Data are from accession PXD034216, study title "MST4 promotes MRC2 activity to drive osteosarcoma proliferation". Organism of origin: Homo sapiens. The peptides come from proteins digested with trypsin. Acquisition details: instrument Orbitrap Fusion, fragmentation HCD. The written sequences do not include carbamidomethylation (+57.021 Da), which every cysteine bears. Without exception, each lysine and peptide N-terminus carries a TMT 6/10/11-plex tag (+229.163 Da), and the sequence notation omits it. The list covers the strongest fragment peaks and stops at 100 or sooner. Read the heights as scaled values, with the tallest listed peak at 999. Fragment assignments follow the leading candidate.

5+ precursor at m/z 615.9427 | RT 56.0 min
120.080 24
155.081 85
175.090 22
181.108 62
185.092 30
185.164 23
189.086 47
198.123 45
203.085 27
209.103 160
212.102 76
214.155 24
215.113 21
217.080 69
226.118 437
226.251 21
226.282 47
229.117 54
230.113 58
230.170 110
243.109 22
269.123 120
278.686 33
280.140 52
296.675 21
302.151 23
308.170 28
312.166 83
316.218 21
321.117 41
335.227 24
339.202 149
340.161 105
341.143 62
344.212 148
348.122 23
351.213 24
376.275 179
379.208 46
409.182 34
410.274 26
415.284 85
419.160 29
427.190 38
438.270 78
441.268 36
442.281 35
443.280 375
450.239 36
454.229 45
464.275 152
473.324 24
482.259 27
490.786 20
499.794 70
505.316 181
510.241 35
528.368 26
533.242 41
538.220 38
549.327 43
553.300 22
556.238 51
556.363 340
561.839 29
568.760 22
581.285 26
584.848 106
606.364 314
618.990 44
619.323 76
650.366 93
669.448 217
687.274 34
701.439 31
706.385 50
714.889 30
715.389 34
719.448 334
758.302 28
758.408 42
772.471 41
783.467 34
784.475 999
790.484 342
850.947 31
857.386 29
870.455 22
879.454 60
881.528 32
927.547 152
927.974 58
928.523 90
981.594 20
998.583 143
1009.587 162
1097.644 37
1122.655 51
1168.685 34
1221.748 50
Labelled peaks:
155.081  int PG
175.090  int MA-CO
181.108  int AH-CO
189.086  int SE-CO
198.123  int PQ-CO
203.085  int MA
209.103  int AH
212.102  int PGG
217.080  int SE
226.118  int PQ
229.117  int LD
230.170  whole tag
243.109  int GGGA
269.123  int PGGG
280.140  int AHA
302.151  int MAV
308.170  int VAH
316.218  a1+
339.202  int PQL
340.161  int PGGGA
341.143  int DPQ
344.212  b1+
348.122  int SEM
376.275  y1+
379.208  int AVAH
415.284  a2+
419.160  int ASEM
427.190  int PGGGAS
438.270  int PQLV
441.268  int VLLD
443.280  b2+
454.229  int LDPQ
464.275  y6++
490.786  y7-H2O++
499.794  y7++
505.316  y2+
528.368  a3+
549.327  y8++
556.363  b3+
584.848  y9++
606.364  y3+
618.990  y17+++
619.323  y17+++ M+1
650.366  y10++
669.448  b4+
701.439  y4-H2O+
714.889  y11++
715.389  y11++ M+1
719.448  y4+
758.408  y12++
772.471  y5-H2O+
784.475  b5+
790.484  y5+
850.947  y15++
870.455  y16-H2O++
879.454  y16++
881.528  b6+
927.547  y6+
927.974  y17++
981.594  a7+
998.583  y7+
1009.587  b7+
1097.644  y8+
1168.685  y9+
1221.748  b9+
Possible sequences:
1. NVLLDPQLVPGGGASEMAVAHALTEK (prob. 0.99)
Modifications: only the fixed ones
Formula: C130[13C]8H229N33[15N]2O41S
Precursor mass error: -2.2 ppm
Species: Homo sapiens
Neutral mass: 3074.677 Da
Residues whose order the peaks leave open: L8-V9, G12-A14